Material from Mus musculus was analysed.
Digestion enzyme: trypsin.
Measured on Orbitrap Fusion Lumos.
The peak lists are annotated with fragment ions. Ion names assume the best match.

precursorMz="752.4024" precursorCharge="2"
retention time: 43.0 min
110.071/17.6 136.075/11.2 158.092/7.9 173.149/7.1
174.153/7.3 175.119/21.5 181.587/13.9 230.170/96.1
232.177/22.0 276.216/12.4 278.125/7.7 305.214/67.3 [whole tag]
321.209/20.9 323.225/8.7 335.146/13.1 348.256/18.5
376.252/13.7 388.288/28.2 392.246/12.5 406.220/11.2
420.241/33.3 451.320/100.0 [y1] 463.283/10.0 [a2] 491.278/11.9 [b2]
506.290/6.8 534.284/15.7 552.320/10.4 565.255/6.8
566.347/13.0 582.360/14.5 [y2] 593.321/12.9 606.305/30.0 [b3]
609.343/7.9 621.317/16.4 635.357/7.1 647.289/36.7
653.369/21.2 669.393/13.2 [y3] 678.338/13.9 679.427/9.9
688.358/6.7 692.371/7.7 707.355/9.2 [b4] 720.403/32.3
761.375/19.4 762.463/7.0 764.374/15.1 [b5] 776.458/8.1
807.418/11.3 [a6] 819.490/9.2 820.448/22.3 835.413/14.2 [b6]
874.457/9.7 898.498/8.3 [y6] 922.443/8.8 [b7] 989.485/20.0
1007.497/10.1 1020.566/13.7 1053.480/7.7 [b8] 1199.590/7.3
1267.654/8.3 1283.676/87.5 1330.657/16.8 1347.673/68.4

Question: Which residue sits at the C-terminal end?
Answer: Residue: lysine (K).

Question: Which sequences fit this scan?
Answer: (tmtpro)-GEDTGASMK(tmtpro) (confidence 99%)

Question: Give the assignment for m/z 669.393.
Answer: You are looking at y3 at m/z 669.393, which corresponds to the last 3 residues (SMK), charge 1+.